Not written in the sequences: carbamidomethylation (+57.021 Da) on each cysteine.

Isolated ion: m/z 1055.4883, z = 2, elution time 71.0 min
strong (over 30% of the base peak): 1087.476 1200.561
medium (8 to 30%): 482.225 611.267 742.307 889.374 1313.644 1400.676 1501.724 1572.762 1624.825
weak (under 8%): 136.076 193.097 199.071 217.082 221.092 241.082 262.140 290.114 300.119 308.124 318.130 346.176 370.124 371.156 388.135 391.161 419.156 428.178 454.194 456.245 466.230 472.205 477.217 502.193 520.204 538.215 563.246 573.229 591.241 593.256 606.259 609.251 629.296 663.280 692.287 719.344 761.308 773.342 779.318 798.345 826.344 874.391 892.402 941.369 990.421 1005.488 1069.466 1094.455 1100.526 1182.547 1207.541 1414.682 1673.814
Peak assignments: y_2 = 262.14; y_4 = 482.23; y_5 = 611.27; y_6 = 742.31; y_7 = 889.37; y_8 = 990.42; y_9 = 1087.48; y_10 = 1200.56; y_11 = 1313.64; y_12 = 1400.68; y_13 = 1501.72; y_14 = 1572.76; y_15 = 1673.81; b_2 = 221.09; b_3 = 308.12; b_5 = 538.22; b_6 = 609.25; y_5-18 = 593.26; y_9-18 = 1069.47; y_10-18 = 1182.55; b_3-18 = 290.11; b_4-18 = 419.16; b_5-18 = 520.20; b_6-18 = 591.24; b_7-18 = 692.29; b_8-18 = 779.32; b_9-18 = 892.40; b_10-18 = 1005.49; a_2 = 193.10; SE-18 internal = 199.07; SE internal = 217.08; SET-18 internal = 300.12; SET internal = 318.13; PTF internal = 346.18; PTFM internal = 477.22; PTFME internal = 606.26; PTFMEG internal = 663.28; immonium Y = 136.08
Candidate peptides:
1. GYSETATSILPTFMEGYDK 99%
Modified residues: none; Chemical formula: C94H140N20O33S; Calculated monoisotopic mass: 2108.9612 Da; Error: +0.4 ppm; Share of listed intensity explained: 82%; Backbone bonds with an ion: 15 of 18; Specificity: one end was not made by the enzyme; Order taken from the database: G1-Y2, G16-Y17, D18-K19

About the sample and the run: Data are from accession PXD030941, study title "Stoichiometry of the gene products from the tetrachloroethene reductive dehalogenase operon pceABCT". Protease used: trypsin. Recorded on Orbitrap Exploris 480.